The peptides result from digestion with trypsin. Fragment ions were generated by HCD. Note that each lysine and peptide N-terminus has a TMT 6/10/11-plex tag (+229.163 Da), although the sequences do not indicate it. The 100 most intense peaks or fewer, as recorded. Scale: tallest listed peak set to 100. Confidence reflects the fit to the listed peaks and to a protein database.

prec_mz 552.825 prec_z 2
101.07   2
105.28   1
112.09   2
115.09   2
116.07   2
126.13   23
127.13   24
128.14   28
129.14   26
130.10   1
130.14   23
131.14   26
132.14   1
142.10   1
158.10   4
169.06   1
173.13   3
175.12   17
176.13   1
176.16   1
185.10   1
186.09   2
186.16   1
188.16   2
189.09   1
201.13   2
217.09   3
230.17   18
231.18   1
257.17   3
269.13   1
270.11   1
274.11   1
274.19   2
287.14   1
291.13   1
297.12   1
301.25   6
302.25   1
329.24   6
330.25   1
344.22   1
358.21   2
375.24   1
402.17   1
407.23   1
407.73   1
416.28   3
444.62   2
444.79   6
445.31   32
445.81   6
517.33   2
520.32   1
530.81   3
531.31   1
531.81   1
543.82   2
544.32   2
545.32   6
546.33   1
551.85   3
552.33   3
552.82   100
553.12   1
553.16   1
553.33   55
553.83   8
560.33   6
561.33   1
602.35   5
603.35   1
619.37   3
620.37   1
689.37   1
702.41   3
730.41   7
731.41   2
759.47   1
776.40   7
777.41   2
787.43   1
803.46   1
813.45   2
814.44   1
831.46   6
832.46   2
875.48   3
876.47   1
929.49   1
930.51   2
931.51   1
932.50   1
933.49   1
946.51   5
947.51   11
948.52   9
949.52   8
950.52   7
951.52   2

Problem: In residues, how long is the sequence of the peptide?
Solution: Its length is 8 residues.

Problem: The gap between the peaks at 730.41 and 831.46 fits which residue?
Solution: It works out to 101.05, which fits threonine (T) (residue mass 101.05).

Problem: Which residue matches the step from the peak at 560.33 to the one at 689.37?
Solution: The gap comes to 129.04. The residue that fits is glutamate (E), residue mass 129.04.

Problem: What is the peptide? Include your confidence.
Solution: VSEGQTVR [90%]

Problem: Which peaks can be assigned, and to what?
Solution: 101.07 is Imm-Q | 112.09 is Imm-R-NH3 | 126.13 is reporter ion | 127.13 is reporter ion | 128.14 is reporter ion | 129.14 is reporter ion | 130.14 is reporter ion | 131.14 is reporter ion | 132.14 is reporter ion M+1 | 158.10 is y1-NH3 | 175.12 is y1 | 176.13 is y1 M+1 | 230.17 is cleaved tag | 231.18 is cleaved tag M+1 | 257.17 is y2-NH3 | 269.13 is internal-GQT-H2O | 274.11 is internal-SEG | 274.19 is y2 | 287.14 is internal-GQT | 301.25 is a1 | 302.25 is a1 M+1 | 329.24 is b1 | 330.25 is b1 M+1 | 358.21 is y3-NH3 | 375.24 is y3 | 402.17 is internal-SEGQ | 416.28 is b2 | 517.33 is a3 | 543.82 is parent-H2O++ | 544.32 is parent-H2O++ M+1 | 545.32 is b3 | 546.33 is b3 M+1 | 552.82 is parent++ | 553.33 is parent++ M+1 | 553.83 is parent++ M+2 | 560.33 is y5 | 561.33 is y5 M+1 | 602.35 is b4 | 603.35 is b4 M+1 | 689.37 is y6 | 702.41 is a5 | 730.41 is b5 | 731.41 is b5 M+1 | 776.40 is y7 | 777.41 is y7 M+1 | 803.46 is a6 | 813.45 is b6-H2O | 814.44 is b6-H2O M+1 | 831.46 is b6 | 832.46 is b6 M+1

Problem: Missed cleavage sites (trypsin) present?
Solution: No.

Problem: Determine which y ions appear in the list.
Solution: y1, y2, y3, y5, y6 and y7.

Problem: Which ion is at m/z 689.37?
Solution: m/z 689.37 is assigned as y6, that is, the last 6 residues (EGQTVR), charge 1+.

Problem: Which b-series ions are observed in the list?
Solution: b1, b2, b3, b4, b5 and b6.